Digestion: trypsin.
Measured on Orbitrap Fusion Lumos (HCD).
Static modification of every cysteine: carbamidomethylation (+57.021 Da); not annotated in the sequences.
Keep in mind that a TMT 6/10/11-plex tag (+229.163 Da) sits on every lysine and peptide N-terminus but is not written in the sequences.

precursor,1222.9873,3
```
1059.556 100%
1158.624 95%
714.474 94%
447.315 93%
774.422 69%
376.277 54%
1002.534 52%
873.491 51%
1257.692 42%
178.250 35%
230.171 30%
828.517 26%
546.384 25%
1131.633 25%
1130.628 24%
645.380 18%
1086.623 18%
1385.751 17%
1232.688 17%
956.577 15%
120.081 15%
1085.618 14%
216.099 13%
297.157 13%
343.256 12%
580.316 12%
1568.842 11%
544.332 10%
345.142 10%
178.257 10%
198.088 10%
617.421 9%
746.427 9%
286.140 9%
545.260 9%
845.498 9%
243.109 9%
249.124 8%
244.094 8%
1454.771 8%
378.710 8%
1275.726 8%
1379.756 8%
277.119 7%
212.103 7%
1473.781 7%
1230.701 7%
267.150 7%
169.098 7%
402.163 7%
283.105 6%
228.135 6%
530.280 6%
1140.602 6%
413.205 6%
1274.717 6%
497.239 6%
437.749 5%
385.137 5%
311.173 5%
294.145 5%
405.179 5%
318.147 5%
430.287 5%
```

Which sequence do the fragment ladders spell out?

The 3+ precursor at m/z 1222.9873 corresponds to a neutral mass of 3665.940 Da.

y ions: C-terminus first, starting mass water plus a proton (19.018):
y1 376.277: +357.259 = K(+229.16)
y2 447.315: +71.038 = A
y3 546.384: +99.069 = V
y4 617.421: +71.037 = A
y5 714.474: +97.053 = P
y6 828.517: +114.043 = N
y7 956.577: +128.060 = Q
y8 1085.618: +129.041 = E
y9 1232.688: +147.070 = F
y10 1379.756: +147.068 = F
Last y ion to MH+: 2287.19 = a gap that this step does not resolve

Take a proton (1.007) as the start and read the b series from the N-terminus:
b1 343.256: +342.249 = L/I with the terminal +229.16
b2 430.287: +87.031 = S
b3 544.332: +114.045 = N
b4 645.380: +101.048 = T
b5 774.422: +129.042 = E
b6 873.491: +99.069 = V
b7 1002.534: +129.043 = E
b8 1059.556: +57.022 = G
b9 1158.624: +99.068 = V
b10 1257.692: +99.068 = V
b11 1385.751: +128.059 = Q

The complement of y 1379.756 lies 902.45 from b 1385.751: a gap that this step does not resolve

Sequence with mass gaps: LSNTEVEGVVQ<902.45>FFEQNPAVAK. L is written for L/I.

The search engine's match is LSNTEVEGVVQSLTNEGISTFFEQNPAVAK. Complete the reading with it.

Gap 902.45 -> SLTNEGIST (902.435)
The whole peptide comes to 3665.919 Da, against 3665.940 measured.

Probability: 99%
Matched peaks: F immonium at 120.081 | int PA at 169.098 | int NT-H2O at 198.088 | int NP at 212.103 | int NT at 216.099 | int VQ at 228.135 | cleaved tag at 230.171 | int QN at 243.109 | int NE at 244.094 | int TF at 249.124 | int FE at 277.119 | int VEG at 286.140 | b1 at 343.256 | int NTE at 345.142 | y1 at 376.277 | int TNEG at 402.163 | int FEQ at 405.179 | b2 at 430.287 | y2 at 447.315 | b3 at 544.332 | y3 at 546.384 | y4 at 617.421 | b4 at 645.380 | y5 at 714.474 | a5 at 746.427 | b5 at 774.422 | y6 at 828.517 | a6 at 845.498 | b6 at 873.491 | y7 at 956.577 | b7 at 1002.534 | b8 at 1059.556 | y8 at 1085.618 | y8 isotope at 1086.623 | a9 at 1130.628 | a9 isotope at 1131.633 | b9 at 1158.624 | y9 at 1232.688 | b10 at 1257.692 | y10 at 1379.756 | b11 at 1385.751 | b12-H2O at 1454.771 | b13-NH3 at 1568.842